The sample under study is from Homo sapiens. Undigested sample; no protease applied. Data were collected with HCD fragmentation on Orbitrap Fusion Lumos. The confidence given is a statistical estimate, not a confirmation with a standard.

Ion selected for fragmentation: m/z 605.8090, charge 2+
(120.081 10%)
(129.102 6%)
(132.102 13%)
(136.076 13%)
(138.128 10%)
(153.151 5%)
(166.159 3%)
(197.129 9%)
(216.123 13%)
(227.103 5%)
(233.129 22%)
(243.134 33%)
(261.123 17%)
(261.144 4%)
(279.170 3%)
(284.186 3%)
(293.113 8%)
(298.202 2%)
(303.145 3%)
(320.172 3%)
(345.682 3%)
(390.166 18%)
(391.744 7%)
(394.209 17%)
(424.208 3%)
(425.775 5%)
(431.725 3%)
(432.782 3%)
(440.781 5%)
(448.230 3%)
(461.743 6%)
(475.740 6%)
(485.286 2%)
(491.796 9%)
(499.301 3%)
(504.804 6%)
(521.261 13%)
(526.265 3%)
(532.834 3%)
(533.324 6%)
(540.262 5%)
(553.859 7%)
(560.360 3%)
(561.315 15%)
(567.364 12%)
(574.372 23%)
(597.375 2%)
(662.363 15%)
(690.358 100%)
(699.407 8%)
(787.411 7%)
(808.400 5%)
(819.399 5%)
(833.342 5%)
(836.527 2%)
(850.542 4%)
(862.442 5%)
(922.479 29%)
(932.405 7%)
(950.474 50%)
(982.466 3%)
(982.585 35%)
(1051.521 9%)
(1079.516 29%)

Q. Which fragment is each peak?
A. y1 +L 132.102; y2 +E 261.144; y3 +Y 424.208; y4 +P 521.261; b2 +YR 320.172; b3 +Q 448.230; b4 +L 561.315; b5 +E 690.358; b5(2+) 345.682; b6 +P 787.411; b6(2+) 394.209; b7 +Y 950.474; b7(2+) 475.740; b8 +E 1079.516; b8(2+) 540.262; y2-H2O 243.134; b2-NH3 303.145; a4 533.324; a5 662.363; a7 922.479; a8 1051.521; internal EP 227.103; internal PY-CO 233.129; internal PY 261.123; internal YE 293.113; internal EPY 390.166; Y immonium 136.076

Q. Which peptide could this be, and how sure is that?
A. YRQLEPYEL
P(correct): 99%
Close rivals: none in contention